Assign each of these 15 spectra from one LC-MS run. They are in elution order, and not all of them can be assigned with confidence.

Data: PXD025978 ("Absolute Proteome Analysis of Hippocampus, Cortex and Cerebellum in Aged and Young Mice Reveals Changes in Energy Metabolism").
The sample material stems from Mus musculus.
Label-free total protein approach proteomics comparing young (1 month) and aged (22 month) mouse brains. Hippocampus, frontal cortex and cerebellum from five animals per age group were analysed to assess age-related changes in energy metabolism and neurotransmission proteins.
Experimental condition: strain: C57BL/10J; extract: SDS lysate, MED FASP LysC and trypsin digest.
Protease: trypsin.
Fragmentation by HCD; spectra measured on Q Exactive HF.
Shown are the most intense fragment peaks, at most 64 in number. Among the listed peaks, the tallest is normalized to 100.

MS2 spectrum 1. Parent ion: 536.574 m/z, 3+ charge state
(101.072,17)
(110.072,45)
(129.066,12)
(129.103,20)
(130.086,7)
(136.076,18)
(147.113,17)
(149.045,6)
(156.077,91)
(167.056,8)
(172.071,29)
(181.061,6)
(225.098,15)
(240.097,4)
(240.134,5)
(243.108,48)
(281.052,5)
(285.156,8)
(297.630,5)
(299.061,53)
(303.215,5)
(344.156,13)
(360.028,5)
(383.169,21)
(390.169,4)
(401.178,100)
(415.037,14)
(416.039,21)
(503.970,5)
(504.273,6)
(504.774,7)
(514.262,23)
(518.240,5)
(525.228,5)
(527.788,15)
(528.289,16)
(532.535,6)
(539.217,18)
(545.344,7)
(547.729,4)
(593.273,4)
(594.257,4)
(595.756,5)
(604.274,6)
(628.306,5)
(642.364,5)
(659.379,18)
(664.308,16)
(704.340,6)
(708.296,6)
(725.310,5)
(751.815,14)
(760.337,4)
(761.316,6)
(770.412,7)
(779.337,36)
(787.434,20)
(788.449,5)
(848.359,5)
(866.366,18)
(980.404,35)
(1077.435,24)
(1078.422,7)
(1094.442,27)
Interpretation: AGSRYEDSNNLGTSH (almost certain)
Labelled peaks: {"y4": 401.178, "y1": 156.077, "y2": 243.108, "imm(H)": 110.072, "b7": 779.337, "b9": 980.404, "b10": 1094.442, "b10-NH3": 1077.435, "y5": 514.262, "y4-H2O": 383.169, "imm(Y)": 136.076, "b10-NH3++": 539.217, "b8": 866.366, "a2": 101.072, "b6": 664.308, "y2-H2O": 225.098, "y3": 344.156, "b2": 129.066, "int. NLG": 285.156, "b11++": 604.274, "b7-H2O": 761.316, "y6": 628.306, "b11-NH3++": 595.756, "b8-H2O": 848.359, "b5-NH3": 518.240, "b10++": 547.729, "b7++": 390.169}

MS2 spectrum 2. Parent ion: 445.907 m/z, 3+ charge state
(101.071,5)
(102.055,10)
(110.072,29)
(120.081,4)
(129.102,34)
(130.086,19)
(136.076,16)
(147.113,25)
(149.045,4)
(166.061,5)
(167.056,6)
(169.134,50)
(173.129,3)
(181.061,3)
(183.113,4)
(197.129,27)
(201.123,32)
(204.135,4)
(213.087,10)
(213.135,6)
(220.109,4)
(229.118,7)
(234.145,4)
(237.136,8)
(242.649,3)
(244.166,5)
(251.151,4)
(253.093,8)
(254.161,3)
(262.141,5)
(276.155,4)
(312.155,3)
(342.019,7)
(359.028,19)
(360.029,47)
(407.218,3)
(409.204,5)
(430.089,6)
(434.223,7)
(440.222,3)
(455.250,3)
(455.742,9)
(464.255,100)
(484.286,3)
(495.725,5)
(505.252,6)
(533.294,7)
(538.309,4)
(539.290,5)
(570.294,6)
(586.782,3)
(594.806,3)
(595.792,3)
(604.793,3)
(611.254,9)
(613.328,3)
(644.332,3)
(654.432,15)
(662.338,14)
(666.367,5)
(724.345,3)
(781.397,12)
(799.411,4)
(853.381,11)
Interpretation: PVPDPRAVNQDK (about even)
Labelled peaks: {"y8++": 464.255, "a2": 169.134, "y1-H2O": 129.102, "b2": 197.129, "y1": 147.113, "y1-NH3": 130.086, "y8-NH3++": 455.742, "y10++": 570.294, "y2": 262.141, "int. PRAVNQ": 666.367, "imm(Q)": 101.071, "b4": 409.204, "int. PRAVN": 538.309, "int. DPRA": 440.222, "y7-NH3++": 407.218, "int. VPD": 312.155, "y8-H2O++": 455.250}

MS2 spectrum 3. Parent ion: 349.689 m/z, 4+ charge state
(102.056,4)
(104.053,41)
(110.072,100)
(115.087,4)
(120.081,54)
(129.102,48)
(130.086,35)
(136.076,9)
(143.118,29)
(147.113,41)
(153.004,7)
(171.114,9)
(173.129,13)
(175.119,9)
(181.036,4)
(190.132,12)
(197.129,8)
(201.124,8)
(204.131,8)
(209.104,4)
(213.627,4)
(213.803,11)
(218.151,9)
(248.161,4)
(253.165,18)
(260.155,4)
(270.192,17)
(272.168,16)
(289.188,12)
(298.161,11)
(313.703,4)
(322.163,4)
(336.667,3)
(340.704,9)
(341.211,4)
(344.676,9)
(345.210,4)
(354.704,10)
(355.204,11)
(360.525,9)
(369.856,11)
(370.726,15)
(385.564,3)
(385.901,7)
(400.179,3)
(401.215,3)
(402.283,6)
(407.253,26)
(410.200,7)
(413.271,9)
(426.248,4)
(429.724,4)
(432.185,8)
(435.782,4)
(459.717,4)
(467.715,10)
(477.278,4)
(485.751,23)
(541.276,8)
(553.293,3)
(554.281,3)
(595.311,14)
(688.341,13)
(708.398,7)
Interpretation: LRHMGLFDHAAK (almost certain)
Labelled peaks: {"imm(H)": 110.072, "imm(F)": 120.081, "y1-H2O": 129.102, "y1": 147.113, "imm(M)": 104.053, "y1-NH3": 130.086, "int. GL-CO": 143.118, "b3": 407.253, "b8++": 485.751, "b2-NH3": 253.165, "b2": 270.192, "b5": 595.311, "y6": 688.341, "y3": 289.188, "b9+++": 369.856, "b5++": 298.161, "b6++": 354.704, "y2": 218.151, "int. GL": 171.114, "y6++": 344.676, "y5": 541.276, "y2-NH3": 201.124, "b3++": 204.131, "b6": 708.398, "y8++": 429.724, "y4++": 213.627, "int. HA": 209.104, "y4": 426.248, "b9++": 554.281, "y7++": 401.215}

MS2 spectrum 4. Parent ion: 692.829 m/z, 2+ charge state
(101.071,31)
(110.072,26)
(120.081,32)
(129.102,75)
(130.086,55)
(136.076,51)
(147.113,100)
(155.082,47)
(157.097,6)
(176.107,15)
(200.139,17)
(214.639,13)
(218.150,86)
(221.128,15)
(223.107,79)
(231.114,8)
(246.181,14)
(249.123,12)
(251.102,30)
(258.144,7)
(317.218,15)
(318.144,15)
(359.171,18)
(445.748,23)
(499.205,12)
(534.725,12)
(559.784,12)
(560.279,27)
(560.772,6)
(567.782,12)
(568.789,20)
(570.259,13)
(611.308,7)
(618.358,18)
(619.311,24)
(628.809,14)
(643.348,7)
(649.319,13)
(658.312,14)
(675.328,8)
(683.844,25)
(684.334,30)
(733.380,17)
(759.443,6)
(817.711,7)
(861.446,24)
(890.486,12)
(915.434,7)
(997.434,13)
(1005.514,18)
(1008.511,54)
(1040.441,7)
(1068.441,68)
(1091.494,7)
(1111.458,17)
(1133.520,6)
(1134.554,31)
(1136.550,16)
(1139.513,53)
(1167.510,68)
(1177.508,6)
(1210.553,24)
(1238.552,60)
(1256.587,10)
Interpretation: SYEDMGRSAAVAK (almost certain)
Labelled peaks: {"y1": 147.113, "y2": 218.150, "a2": 223.107, "y1-H2O": 129.102, "b10": 1068.441, "b11": 1167.510, "b12": 1238.552, "y1-NH3": 130.086, "a11": 1139.513, "imm(Y)": 136.076, "y11": 1134.554, "b2": 251.102, "a12": 1210.553, "y9++": 445.748, "y10": 1005.514, "y2-H2O": 200.139, "y3": 317.218, "y12++": 649.319, "y9": 890.486, "b10++": 534.725, "y11++": 567.782, "b9++": 499.205, "a10": 1040.441, "y8": 759.443}

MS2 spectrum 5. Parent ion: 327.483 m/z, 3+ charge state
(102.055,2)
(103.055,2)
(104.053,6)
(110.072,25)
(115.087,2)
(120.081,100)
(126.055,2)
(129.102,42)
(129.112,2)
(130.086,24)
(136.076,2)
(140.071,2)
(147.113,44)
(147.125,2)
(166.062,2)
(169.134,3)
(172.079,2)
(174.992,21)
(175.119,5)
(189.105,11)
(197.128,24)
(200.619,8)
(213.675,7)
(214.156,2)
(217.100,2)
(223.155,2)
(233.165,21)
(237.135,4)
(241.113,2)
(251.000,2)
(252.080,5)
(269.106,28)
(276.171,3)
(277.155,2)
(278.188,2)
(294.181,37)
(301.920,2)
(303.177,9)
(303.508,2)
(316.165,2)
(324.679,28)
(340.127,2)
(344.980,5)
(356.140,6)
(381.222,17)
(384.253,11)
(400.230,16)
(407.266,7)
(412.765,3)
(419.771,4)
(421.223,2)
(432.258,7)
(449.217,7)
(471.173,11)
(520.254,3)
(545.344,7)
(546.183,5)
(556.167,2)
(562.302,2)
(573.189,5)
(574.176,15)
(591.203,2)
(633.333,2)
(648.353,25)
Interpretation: MHSDCIFK (almost certain)
Labelled peaks: {"imm(F)": 120.081, "y1": 147.113, "y1-H2O": 129.102, "y2": 294.181, "b2": 269.106, "imm(H)": 110.072, "y1-NH3": 130.086, "b5": 574.176, "int. CI-CO": 189.105, "y3": 407.266, "imm(M)": 104.053, "b3": 356.140, "a5": 546.183, "y2-H2O": 276.171, "a2": 241.113, "int. CI": 217.100, "b5-H2O": 556.167, "y2-NH3": 277.155, "int. HSD": 340.127}

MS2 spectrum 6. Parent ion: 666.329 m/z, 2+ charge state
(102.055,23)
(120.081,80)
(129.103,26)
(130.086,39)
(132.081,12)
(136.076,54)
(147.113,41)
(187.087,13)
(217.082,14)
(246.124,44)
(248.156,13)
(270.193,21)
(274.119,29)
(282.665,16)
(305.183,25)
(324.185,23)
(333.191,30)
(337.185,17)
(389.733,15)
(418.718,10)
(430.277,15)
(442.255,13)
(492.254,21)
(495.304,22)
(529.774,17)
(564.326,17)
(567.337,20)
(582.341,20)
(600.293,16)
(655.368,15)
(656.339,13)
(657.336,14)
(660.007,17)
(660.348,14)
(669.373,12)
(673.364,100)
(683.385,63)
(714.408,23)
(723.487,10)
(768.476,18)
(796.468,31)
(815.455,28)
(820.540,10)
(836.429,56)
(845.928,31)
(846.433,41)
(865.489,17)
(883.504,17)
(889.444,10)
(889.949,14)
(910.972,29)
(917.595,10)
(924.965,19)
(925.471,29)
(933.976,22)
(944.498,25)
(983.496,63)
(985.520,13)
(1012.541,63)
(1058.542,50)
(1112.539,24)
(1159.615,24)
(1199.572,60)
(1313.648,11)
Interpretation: SWNETFHARLA (almost certain)
Labelled peaks: {"imm(F)": 120.081, "y9": 1058.542, "a2": 246.124, "b2": 274.119, "y7": 815.455, "y8": 944.498, "imm(E)": 102.055, "y6": 714.408, "y5": 567.337, "y9++": 529.774, "y4": 430.277}

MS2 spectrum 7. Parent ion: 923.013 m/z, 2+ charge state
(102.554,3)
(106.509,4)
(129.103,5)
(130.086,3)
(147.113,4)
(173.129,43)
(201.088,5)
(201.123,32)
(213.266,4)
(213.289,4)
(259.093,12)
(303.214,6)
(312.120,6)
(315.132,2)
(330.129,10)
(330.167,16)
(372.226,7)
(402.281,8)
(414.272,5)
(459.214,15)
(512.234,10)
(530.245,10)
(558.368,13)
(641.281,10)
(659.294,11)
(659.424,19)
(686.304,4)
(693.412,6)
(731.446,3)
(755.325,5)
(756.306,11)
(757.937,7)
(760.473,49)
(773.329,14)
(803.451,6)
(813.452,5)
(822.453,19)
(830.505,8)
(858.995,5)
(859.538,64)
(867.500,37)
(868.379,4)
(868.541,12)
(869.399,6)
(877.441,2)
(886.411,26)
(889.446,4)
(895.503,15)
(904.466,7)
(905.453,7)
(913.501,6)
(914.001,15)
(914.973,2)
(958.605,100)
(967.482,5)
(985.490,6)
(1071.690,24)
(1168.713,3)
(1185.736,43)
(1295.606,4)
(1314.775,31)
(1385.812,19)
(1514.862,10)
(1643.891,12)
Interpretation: TVEEAENIVVTTGVVRK isolated at M+1 (almost certain)
Labelled peaks: {"y9": 958.605, "y8": 859.538, "y7": 760.473, "y11": 1185.736, "a2": 173.129, "b2": 201.123, "y12": 1314.775, "b8": 886.411, "y10": 1071.690, "y13": 1385.812, "y15++": 822.453, "y6": 659.424, "b3": 330.167, "b4": 459.214, "parent-NH3++": 914.001, "b7": 773.329, "y5": 558.368, "int. EE": 259.093, "y15": 1643.891, "b6": 659.294, "b7-NH3": 756.306, "b5-H2O": 512.234, "int. EEA": 330.129, "b5": 530.245, "y14": 1514.862, "b6-H2O": 641.281, "y3": 402.281, "y14++": 757.937, "y13++": 693.412, "b8-NH3": 869.399, "b9": 985.490, "parent-H2O++": 913.501, "int. EEA-H2O": 312.120, "y2": 303.214, "y1-H2O": 129.103, "b7-H2O": 755.325, "y15-H2O++": 813.452, "b9-H2O": 967.482, "int. EA": 201.088, "y1": 147.113, "y1-NH3": 130.086, "y11-NH3": 1168.713, "int. AEN": 315.132}

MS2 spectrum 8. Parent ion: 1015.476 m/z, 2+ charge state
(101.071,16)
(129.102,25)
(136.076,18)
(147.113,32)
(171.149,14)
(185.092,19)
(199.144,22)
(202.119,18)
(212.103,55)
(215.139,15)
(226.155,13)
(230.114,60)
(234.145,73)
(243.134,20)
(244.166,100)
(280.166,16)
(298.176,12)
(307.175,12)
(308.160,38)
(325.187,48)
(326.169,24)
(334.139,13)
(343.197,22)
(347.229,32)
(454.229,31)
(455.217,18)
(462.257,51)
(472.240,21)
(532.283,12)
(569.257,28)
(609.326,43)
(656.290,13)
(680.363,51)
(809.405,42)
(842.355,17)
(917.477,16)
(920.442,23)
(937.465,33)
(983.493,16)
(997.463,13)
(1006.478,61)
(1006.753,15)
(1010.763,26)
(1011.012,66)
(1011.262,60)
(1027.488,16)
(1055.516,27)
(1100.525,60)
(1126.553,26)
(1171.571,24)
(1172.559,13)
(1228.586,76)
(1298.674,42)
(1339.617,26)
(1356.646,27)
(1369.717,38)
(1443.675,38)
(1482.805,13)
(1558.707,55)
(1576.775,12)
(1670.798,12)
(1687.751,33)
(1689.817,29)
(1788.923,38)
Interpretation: QTIEN[+0.9840]SQGAYQEAFDISK (almost certain)
Labelled peaks: {"y11": 1228.586, "y2": 234.145, "y9": 1100.525, "b2": 230.114, "y14": 1558.707, "b2-H2O": 212.103, "y4": 462.257, "y6": 680.363, "b3-H2O": 325.187, "y5": 609.326, "y7": 809.405, "y13": 1443.675, "y8": 937.465, "y15": 1687.751, "y3": 347.229, "y1": 147.113, "b4-H2O": 454.229, "b5-H2O": 569.257, "y12": 1356.646, "y12-NH3": 1339.617, "y1-H2O": 129.102, "b3-NH3": 326.169, "y10": 1171.571, "y8-NH3": 920.442, "b3": 343.197, "b4": 472.240, "int. IE": 243.134, "imm(Y)": 136.076, "a2": 202.119, "b4-NH3": 455.217, "b8-NH3": 842.355, "a1": 101.071, "int. TI": 215.139, "int. AFD": 334.139, "b6-H2O": 656.290}

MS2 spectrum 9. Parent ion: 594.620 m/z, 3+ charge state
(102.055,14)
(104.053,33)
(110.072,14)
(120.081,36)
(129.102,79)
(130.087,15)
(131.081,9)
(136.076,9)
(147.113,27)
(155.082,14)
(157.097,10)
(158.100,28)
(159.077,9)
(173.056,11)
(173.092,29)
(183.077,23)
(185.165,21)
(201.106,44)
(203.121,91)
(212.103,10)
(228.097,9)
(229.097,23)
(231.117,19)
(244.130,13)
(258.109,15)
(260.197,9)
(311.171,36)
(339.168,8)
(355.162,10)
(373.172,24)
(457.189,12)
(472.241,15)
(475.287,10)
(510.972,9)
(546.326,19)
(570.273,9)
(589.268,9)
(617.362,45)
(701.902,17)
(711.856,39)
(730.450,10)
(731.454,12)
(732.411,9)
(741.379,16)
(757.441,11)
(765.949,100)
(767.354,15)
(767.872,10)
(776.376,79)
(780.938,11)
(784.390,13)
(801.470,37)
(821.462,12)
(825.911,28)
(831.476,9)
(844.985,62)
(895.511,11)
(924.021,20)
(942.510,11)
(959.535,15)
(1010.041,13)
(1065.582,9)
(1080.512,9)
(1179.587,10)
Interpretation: MVEGFFDRGASIVED[-18.0106]K (less likely)
Labelled peaks: {"a2": 203.121, "y1-H2O": 129.102, "y14++": 776.376, "y13++": 711.856, "imm(F)": 120.081, "imm(M)": 104.053, "y15++": 825.911, "y1": 147.113, "y3": 373.172, "b2": 231.117, "y1-NH3": 130.087, "y4": 472.241, "imm(E)": 102.055, "y2": 244.130, "y3-H2O": 355.162}

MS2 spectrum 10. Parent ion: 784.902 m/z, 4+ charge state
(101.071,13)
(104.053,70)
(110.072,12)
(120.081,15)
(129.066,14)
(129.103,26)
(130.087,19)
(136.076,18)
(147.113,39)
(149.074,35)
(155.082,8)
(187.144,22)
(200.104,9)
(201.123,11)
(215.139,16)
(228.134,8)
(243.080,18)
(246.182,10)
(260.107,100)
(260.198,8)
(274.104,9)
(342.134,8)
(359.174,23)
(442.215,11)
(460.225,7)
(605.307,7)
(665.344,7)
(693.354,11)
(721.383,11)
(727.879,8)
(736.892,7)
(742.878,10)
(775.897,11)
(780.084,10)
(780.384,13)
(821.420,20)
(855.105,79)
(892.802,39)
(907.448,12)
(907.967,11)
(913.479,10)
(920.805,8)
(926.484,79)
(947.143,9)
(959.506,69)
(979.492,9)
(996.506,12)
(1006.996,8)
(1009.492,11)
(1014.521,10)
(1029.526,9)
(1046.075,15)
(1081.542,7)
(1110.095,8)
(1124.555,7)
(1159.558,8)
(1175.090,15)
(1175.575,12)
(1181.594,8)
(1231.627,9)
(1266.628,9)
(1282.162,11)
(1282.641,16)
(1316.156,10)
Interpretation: MQVTITLTSPIIREENMREGDVTSGMVK isolated at M+1 (more likely than not) or MQVTITLTSPIIREEN[+0.9840]MREGDVTSGMVK (less likely)
Labelled peaks under the best match: {"b2": 260.107, "y23+++": 855.105, "y25+++": 926.484, "imm(M)": 104.053, "y26+++": 959.506, "y1": 147.113, "y24+++": 892.802, "y1-H2O": 129.103, "b3": 359.174, "int. TI-CO": 187.144, "y22+++": 821.420, "y1-NH3": 130.087, "b2-NH3": 243.080, "int. TI": 215.139, "y21++": 1175.090, "parent-NH3++++": 780.384, "imm(Q)": 101.071, "y23++": 1282.162, "b4-H2O": 442.215, "y7": 721.383, "int. VT": 201.123, "y2": 246.182, "y22++": 1231.627, "b17++": 979.492, "int. QV": 228.134, "y6-NH3": 605.307, "b4": 460.225, "y20++": 1124.555}

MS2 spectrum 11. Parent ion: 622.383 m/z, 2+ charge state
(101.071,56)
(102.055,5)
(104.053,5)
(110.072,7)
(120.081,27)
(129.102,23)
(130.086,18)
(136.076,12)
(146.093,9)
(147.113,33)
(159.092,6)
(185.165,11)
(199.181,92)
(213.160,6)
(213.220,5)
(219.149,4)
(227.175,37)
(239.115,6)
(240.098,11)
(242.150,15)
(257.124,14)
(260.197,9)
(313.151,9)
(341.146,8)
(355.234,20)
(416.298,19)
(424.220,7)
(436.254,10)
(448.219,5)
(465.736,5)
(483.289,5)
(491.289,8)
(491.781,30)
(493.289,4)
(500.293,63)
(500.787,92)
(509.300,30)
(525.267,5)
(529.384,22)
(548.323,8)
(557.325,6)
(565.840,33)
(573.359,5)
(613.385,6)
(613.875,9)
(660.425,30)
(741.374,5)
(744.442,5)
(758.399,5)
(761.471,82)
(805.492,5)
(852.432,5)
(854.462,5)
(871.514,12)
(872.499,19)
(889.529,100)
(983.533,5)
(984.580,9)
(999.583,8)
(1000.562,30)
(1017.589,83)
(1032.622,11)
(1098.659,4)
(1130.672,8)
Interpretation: LLQQTMLRIK (almost certain)
Labelled peaks: {"y7": 889.529, "a2": 199.181, "y8-NH3++": 500.787, "y8": 1017.589, "y6": 761.471, "y8-H2O++": 500.293, "imm(Q)": 101.071, "b2": 227.175, "y1": 147.113, "y9++": 565.840, "y5": 660.425, "y8-NH3": 1000.562, "y8++": 509.300, "y1-H2O": 129.102, "y4": 529.384, "b3": 355.234, "y3": 416.298, "y7-NH3": 872.499, "y1-NH3": 130.086, "int. LQ": 242.150, "int. QQ": 257.124, "y7-H2O": 871.514, "y2": 260.197, "parent-NH3++": 613.875, "y9": 1130.672, "y8-H2O": 999.583, "y9-NH3++": 557.325, "b4": 483.289, "y6-NH3": 744.442, "imm(M)": 104.053}

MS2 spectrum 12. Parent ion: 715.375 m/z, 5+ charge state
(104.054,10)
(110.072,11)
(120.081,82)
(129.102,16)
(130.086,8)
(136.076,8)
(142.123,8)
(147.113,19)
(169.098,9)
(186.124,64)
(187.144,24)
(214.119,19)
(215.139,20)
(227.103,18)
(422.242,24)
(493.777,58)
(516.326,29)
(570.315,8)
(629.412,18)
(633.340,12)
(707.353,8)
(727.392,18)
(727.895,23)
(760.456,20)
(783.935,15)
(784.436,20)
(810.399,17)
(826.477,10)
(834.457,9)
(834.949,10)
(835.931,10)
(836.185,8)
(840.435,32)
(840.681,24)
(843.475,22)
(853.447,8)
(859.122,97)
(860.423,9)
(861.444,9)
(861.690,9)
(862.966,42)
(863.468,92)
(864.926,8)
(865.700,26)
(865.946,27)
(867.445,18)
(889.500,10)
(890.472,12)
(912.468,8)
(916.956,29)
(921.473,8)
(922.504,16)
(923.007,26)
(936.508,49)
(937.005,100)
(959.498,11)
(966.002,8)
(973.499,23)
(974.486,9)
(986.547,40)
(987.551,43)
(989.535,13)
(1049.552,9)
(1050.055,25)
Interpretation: none found

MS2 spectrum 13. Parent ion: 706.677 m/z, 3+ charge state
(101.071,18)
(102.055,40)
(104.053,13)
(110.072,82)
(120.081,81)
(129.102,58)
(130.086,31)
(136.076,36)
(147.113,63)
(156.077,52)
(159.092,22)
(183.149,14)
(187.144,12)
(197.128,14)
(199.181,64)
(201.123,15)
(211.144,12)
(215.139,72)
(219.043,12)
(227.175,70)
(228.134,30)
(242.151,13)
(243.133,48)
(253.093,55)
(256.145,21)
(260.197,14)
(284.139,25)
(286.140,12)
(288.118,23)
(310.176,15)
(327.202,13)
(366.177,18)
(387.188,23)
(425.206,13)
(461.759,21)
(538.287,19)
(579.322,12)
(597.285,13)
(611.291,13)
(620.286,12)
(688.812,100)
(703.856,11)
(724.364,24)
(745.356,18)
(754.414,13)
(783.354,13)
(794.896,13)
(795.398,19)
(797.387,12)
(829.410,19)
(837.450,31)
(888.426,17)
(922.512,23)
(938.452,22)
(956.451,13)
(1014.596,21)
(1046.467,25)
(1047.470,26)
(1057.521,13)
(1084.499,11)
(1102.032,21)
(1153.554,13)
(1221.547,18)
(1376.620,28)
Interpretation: LETGEVIPPMRDFPDQHH (more likely than not)
Labelled peaks: {"y11++": 688.812, "imm(H)": 110.072, "imm(F)": 120.081, "a2": 215.139, "y1": 156.077, "b2": 243.133, "imm(E)": 102.055, "y11": 1376.620, "int. ETG": 288.118, "int. TGEV": 387.188, "y16++": 938.452, "y13++ M+1": 795.398, "imm(Q)": 101.071, "y12++": 745.356, "imm(M)": 104.053, "y13++": 794.896, "int. PPMRD": 597.285, "int. GEV": 286.140}

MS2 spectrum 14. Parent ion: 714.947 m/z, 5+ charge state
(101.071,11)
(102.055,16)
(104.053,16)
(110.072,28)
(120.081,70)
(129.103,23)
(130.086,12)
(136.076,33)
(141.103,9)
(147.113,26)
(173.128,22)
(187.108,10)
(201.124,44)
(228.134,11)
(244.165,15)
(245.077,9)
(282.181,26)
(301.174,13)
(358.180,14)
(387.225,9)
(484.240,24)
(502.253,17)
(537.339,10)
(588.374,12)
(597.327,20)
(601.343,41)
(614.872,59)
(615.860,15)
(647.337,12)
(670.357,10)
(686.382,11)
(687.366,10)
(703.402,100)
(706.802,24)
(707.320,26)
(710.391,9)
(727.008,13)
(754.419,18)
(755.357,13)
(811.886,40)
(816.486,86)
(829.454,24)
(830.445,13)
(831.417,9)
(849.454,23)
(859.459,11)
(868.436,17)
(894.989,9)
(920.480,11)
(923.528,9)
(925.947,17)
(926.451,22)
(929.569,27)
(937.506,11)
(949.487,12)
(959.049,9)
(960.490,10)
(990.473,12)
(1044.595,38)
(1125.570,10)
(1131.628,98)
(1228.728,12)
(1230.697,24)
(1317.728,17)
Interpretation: SPHRN[+0.9840]GATGPHSPDPLLDEQAFGDLMDLPIM[+15.9949]PK (about even) or SPHRN[+0.9840]GATGPHSPDPLLDEQAFGDLMDLP[+15.9949]IMPK (less likely)
Labelled peaks under the best match: {"imm(F)": 120.081, "y5": 601.343, "b16++": 811.886, "imm(H)": 110.072, "y1": 147.113, "y7": 829.454, "y1-H2O": 129.103, "b18++ M+1": 926.451, "b18++": 925.947, "b17++": 868.436, "imm(M)": 104.053, "imm(E)": 102.055, "y2": 244.165, "int. PIM[+15.9949]": 358.180, "b21+++": 727.008, "y5++": 301.174, "b15++": 755.357, "y1-NH3": 130.086, "b19++": 990.473, "imm(Q)": 101.071, "y8": 960.490, "y5-CH4SO": 537.339}

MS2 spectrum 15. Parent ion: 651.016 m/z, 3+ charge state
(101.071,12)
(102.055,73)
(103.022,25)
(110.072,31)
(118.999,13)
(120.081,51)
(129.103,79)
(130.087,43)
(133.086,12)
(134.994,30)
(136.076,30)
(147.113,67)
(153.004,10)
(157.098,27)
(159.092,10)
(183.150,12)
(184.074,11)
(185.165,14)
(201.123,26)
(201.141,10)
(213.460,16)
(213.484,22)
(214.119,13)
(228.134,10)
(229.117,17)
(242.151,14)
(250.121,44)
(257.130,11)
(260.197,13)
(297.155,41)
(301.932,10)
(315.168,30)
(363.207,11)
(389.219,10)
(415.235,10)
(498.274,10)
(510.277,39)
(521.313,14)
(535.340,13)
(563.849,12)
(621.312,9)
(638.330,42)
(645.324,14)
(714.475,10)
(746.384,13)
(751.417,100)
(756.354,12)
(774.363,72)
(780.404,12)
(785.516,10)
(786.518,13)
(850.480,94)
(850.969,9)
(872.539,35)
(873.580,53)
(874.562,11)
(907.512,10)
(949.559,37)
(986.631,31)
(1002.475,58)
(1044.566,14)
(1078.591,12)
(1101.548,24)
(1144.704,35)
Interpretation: PLGFTEEVEVVLQFICK (almost certain)
Labelled peaks: {"y6": 751.417, "y7": 850.480, "y1-H2O": 129.103, "imm(E)": 102.055, "b7": 774.363, "y1": 147.113, "b9": 1002.475, "imm(F)": 120.081, "y2": 250.121, "y1-NH3": 130.087, "y5": 638.330, "y4": 510.277, "y8": 949.559, "int. EV-CO": 201.123, "b10": 1101.548, "int. EV": 229.117, "b6": 645.324, "int. LQ": 242.151, "y9": 1078.591, "b7-H2O": 756.354, "imm(Q)": 101.071, "a2": 183.150, "y3": 363.207, "int. LQF": 389.219, "b4": 415.235, "b5-H2O": 498.274, "y5-NH3": 621.312}